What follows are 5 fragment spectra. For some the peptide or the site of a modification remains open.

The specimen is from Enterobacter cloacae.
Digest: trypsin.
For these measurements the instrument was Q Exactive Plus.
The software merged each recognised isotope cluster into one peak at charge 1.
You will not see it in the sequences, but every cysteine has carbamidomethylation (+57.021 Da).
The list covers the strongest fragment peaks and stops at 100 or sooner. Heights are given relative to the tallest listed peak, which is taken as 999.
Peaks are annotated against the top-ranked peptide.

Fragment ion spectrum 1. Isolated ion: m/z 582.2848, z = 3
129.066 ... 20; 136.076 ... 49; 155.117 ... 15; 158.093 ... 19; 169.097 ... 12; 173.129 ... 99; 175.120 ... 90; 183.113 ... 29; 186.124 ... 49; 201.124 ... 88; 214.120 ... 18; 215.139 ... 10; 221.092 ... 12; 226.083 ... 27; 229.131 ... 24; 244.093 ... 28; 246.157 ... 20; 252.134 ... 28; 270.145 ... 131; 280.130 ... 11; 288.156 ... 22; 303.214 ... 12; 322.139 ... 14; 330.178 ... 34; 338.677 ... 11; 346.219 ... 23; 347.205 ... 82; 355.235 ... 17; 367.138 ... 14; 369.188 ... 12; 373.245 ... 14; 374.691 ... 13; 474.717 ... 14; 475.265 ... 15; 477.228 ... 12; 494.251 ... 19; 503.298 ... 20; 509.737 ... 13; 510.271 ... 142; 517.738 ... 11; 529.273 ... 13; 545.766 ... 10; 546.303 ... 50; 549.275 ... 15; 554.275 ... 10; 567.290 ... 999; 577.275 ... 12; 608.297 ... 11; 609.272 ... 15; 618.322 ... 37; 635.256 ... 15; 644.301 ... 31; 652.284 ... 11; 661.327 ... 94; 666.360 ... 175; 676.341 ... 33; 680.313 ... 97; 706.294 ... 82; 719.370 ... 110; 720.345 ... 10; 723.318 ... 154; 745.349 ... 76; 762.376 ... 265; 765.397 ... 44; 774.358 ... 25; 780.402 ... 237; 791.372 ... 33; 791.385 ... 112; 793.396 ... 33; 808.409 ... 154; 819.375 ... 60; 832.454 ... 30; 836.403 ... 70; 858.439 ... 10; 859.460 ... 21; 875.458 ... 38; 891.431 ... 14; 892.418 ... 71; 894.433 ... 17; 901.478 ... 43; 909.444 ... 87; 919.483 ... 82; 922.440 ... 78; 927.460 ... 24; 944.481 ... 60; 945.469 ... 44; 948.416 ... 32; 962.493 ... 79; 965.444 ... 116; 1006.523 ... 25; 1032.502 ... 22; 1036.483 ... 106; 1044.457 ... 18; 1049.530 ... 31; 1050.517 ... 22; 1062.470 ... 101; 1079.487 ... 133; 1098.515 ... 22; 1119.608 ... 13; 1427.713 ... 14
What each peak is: 129.066: b(2); 136.076: immonium Y; 158.093: a(3); 175.120: y(1); 186.124: int(NV-CO); 214.120: int(NV); 221.092: int(GY); 226.083: int(EN-H2O); 229.131: y(2)-NH3; 244.093: int(EN); 246.157: y(2); 322.139: int(GYT); 330.178: y(3)-NH3; 347.205: y(3); 367.138: int(HND); 474.717: b(9)-NH3++; 494.251: b(5); 510.271: y(4); 549.275: y(5)-H2O; 567.290: y(5); 608.297: b(6); 666.360: y(6); 706.294: b(7)-NH3; 723.318: b(7); 780.402: y(7); 808.409: a(8); 819.375: b(8)-NH3; 836.403: b(8); 891.431: y(8)-H2O; 892.418: y(8)-NH3; 909.444: y(8); 948.416: b(9)-NH3; 965.444: b(9); 1062.470: b(10)-NH3; 1079.487: b(10)
Possible sequences: {"AGGK(+43.01)HNDLENVGYTAR": "very likely, 90%"}

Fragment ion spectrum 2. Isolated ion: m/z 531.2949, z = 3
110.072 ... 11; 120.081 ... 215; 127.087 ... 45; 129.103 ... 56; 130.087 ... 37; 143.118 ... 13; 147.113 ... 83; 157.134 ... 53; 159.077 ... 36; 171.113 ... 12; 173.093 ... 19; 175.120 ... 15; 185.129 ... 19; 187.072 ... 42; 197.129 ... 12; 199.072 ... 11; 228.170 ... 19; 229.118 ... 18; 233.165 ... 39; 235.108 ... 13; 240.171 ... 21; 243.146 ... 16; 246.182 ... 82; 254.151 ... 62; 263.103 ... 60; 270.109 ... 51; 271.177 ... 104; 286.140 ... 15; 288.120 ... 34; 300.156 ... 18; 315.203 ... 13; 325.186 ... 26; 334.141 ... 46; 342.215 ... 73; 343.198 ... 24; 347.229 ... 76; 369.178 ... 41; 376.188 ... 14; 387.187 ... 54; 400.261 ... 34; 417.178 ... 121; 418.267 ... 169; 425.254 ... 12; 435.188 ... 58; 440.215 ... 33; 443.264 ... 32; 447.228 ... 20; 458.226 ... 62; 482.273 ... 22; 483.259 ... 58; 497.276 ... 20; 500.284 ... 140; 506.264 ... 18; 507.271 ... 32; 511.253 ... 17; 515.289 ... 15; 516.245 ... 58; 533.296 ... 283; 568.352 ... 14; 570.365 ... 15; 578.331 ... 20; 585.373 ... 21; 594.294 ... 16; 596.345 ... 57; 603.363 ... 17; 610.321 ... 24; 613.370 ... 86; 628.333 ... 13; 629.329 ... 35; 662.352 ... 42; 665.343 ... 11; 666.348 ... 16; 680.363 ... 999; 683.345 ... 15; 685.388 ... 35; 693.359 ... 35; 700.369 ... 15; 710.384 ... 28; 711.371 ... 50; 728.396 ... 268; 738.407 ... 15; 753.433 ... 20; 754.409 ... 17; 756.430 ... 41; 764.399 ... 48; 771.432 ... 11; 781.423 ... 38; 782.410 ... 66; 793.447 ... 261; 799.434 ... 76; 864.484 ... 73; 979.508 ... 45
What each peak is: 120.081: immonium F; 127.087: b(2)-H2O++; 129.103: y(1)-H2O; 130.087: y(1)-NH3; 143.118: int(GL-CO); 147.113: y(1); 157.134: int(AL-CO); 159.077: int(TG); 171.113: int(GL); 173.093: int(AT); 185.129: int(AL); 187.072: int(DA); 228.170: y(2)-H2O; 229.118: int(LD); 235.108: int(FD-CO); 243.146: int(K(+43.01)A); 246.182: y(2); 254.151: b(2)-NH3; 263.103: int(FD); 270.109: int(DAT-H2O); 271.177: b(2); 286.140: int(GLD); 288.120: int(DAT); 300.156: int(LDA); 325.186: b(3)-NH3; 334.141: int(FDA); 342.215: b(3); 343.198: int(ATGL); 347.229: y(3); 376.188: int(LFD); 387.187: int(TGLD); 400.261: y(4)-H2O; 418.267: y(4); 425.254: b(4)-H2O; 435.188: int(FDAT); 443.264: b(4); 447.228: int(DALF); 482.273: b(5)-H2O; 483.259: b(5)-NH3; 500.284: b(5); 515.289: y(5)-H2O; 533.296: y(5); 585.373: a(6); 596.345: b(6)-NH3; 613.370: b(6); 662.352: y(6)-H2O; 665.343: b(13)-NH3++; 680.363: y(6); 710.384: b(7)-H2O; 711.371: b(7)-NH3; 728.396: b(7); 771.432: a(8); 781.423: b(8)-H2O; 782.410: b(8)-NH3; 793.447: y(7); 799.434: b(8); 864.484: y(8); 979.508: y(9)
Possible sequences: {"VK(+43.01)ATGLDALFDATVK": "toss-up, 60%", "(+43.01)-VKATGLDALFDATVK": "long shot, 30%"}
The site of the modification is ambiguous.

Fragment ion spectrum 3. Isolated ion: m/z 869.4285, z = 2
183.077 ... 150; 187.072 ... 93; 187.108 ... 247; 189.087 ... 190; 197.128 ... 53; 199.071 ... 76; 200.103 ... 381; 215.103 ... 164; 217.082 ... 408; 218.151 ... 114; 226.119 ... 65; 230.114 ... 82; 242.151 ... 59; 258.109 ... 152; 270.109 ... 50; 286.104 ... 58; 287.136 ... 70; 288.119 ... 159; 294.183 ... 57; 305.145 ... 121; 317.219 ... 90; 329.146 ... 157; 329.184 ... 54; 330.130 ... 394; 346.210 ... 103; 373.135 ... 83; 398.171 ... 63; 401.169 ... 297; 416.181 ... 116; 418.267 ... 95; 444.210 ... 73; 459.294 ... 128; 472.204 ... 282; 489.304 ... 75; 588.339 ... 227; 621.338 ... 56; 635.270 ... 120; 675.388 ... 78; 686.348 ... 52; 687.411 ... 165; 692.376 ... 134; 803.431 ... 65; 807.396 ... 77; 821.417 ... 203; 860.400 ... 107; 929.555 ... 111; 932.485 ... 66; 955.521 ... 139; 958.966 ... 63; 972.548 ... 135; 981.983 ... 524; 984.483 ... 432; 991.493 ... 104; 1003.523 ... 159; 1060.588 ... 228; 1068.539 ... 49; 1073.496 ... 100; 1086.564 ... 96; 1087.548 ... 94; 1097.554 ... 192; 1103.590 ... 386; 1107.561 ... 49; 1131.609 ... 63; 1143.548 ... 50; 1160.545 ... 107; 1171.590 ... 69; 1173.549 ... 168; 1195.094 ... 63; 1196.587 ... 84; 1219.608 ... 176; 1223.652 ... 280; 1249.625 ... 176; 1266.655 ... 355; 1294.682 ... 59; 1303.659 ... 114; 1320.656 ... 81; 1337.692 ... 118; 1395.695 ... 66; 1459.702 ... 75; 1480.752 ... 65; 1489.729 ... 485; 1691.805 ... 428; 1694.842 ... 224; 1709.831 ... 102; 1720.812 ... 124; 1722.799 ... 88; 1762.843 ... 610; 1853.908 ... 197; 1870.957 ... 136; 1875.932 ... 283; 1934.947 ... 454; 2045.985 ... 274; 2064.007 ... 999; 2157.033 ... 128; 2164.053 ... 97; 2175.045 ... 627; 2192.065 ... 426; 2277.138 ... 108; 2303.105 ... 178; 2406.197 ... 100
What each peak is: 187.108: a(2); 215.103: b(2); 218.151: y(2); 258.109: int(DAA); 329.184: y(3)-NH3; 330.130: b(3); 346.210: y(3); 401.169: b(4); 444.210: a(5); 459.294: y(4); 472.204: b(5); 588.339: y(5); 635.270: b(6); 687.411: y(6); 955.521: y(8)-NH3; 972.548: y(8); 1086.564: y(9)-NH3; 1103.590: y(9); 1249.625: y(10)-NH3; 1266.655: y(10); 1320.656: y(11)-NH3; 1337.692: y(11)
Possible sequences: {"DVDAAYMNK(+43.01)VELQAK": "very likely, 90%"}

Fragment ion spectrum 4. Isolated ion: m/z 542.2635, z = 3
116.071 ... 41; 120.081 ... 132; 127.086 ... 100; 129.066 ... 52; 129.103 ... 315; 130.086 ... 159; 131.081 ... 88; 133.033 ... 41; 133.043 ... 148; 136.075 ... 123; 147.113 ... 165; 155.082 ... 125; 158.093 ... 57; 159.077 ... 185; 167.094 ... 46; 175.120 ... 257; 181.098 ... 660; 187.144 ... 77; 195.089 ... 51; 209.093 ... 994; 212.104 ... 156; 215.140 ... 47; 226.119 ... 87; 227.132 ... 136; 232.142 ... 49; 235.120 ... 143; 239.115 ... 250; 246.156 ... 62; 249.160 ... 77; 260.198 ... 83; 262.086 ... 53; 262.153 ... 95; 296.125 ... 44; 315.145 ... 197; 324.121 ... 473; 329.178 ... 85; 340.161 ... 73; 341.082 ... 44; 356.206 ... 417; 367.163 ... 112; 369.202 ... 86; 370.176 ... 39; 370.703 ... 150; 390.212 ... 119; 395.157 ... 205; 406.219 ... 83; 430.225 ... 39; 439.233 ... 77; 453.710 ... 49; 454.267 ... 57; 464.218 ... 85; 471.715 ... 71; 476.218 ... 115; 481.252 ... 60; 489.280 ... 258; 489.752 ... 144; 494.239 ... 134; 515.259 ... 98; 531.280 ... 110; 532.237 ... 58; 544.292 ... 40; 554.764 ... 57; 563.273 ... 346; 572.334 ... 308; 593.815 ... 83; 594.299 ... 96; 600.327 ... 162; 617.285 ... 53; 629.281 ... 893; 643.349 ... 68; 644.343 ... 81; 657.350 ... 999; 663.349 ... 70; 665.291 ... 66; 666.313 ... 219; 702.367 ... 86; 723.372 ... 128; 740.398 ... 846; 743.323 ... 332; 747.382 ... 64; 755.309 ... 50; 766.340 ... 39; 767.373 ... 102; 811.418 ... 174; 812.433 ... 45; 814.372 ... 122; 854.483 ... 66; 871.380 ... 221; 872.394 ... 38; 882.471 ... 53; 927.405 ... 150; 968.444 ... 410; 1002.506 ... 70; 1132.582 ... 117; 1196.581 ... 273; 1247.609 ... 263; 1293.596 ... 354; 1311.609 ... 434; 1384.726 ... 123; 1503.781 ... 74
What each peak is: 120.081: immonium F; 158.093: y(1)-NH3; 175.120: y(1); 212.104: int(GPG); 226.119: int(GAP); 227.132: b(5)++; 232.142: y(2); 315.145: y(5)++; 329.178: b(7)++; 340.161: int(PGAN); 356.206: b(4); 369.202: y(3); 406.219: b(9)++; 489.752: b(11)-H2O++; 532.237: y(4); 572.334: a(6); 600.327: b(6); 629.281: y(5); 657.350: b(7); 743.323: y(6); 811.418: b(9); 814.372: y(7); 871.380: y(8); 882.471: b(10); 968.444: y(9)
Possible sequences: {"RAGAPFGPGANPM(+31.99)HGR": "very likely, 90%"}

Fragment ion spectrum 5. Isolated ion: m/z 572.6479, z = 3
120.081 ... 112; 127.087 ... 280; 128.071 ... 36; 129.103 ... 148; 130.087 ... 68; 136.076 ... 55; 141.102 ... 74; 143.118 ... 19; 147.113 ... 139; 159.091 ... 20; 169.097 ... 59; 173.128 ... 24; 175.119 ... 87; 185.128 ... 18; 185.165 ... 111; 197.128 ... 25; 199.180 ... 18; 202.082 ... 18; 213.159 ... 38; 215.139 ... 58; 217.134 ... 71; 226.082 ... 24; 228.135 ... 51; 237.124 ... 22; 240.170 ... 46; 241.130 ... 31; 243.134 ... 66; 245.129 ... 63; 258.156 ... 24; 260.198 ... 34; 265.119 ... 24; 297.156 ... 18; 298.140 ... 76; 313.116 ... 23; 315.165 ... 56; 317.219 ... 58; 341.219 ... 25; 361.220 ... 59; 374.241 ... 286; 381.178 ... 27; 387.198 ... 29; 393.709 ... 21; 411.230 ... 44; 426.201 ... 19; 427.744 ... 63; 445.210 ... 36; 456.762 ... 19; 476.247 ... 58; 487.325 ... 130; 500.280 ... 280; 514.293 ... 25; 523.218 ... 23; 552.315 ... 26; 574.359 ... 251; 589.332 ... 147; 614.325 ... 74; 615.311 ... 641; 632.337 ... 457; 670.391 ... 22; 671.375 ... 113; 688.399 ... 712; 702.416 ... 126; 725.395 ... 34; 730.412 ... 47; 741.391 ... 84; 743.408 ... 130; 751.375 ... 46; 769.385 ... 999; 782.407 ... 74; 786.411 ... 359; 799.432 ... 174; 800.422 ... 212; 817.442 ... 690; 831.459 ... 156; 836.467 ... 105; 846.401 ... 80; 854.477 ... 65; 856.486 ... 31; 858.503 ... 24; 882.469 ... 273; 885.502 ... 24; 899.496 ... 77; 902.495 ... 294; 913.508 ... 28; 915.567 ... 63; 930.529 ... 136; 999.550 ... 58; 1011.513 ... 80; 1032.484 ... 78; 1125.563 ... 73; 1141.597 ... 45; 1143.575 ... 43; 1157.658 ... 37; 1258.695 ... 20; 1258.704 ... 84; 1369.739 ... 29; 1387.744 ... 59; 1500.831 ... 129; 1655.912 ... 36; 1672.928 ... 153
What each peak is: no ion series assigned
Possible sequences: none found